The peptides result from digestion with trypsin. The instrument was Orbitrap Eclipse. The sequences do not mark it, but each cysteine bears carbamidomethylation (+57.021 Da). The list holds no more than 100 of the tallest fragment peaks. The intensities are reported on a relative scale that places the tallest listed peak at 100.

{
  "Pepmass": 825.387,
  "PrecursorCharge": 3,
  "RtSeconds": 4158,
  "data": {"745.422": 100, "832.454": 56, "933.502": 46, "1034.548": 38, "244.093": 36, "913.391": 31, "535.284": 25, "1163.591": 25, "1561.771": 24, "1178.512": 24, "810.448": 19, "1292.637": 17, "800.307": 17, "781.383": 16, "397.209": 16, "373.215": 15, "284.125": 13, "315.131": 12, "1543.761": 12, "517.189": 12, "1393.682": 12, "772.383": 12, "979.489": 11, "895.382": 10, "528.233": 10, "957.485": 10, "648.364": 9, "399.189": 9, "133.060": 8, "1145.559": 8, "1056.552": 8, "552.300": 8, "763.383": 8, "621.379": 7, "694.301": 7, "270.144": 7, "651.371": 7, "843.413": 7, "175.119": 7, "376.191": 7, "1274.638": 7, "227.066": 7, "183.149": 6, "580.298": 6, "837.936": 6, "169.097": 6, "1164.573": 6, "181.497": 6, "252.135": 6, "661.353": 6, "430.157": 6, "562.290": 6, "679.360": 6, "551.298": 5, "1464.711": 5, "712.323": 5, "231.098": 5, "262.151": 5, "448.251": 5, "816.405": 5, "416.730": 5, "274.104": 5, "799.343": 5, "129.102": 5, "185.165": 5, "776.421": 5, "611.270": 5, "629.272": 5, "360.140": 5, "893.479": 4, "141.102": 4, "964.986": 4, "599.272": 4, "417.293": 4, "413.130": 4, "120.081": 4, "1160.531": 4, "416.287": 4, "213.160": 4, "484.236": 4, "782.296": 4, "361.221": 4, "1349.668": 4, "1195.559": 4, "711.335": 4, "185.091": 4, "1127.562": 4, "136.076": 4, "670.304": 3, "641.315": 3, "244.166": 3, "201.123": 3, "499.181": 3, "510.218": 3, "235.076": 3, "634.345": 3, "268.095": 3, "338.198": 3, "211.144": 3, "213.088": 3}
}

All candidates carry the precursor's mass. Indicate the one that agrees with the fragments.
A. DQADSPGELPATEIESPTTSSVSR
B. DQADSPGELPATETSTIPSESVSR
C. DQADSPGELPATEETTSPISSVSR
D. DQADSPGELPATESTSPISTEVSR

C: DQADSPGELPATEETTSPISSVSR.

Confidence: 0.99
Peak identities: 141.102 (PA-CO internal); 169.097 (PA internal); 175.119 (y1); 183.149 (LP-CO internal); 185.091 (SP internal); 201.123 (IS internal); 211.144 (LP internal); 213.088 (TE-H2O internal); 227.066 (b2-NH3); 231.098 (TE internal); 244.093 (b2); 252.135 (PAT-H2O internal); 262.151 (y2); 270.144 (PAT internal); 274.104 (ADS internal); 284.125 (PGE internal); 315.131 (b3); 360.140 (TEE internal); 361.221 (y3); 373.215 (y7++); 397.209 (PGEL internal); 399.189 (PATE internal); 413.130 (b4-NH3); 416.730 (y8++); 430.157 (b4); 448.251 (y4); 499.181 (b5-H2O); 517.189 (b5); 528.233 (PATEE internal); 535.284 (y5); 648.364 (y6); 745.422 (y7); 772.383 (y15-H2O++); 781.383 (y15++); 782.296 (b8-H2O); 800.307 (b8); 832.454 (y8); 837.936 (y16++); 895.382 (b9-H2O); 913.391 (b9); 933.502 (y9); 979.489 (y19++); 1034.548 (y10); 1163.591 (y11); 1292.637 (y12); 1393.682 (y13); 1464.711 (y14); 1543.761 (y15-H2O); 1561.771 (y15)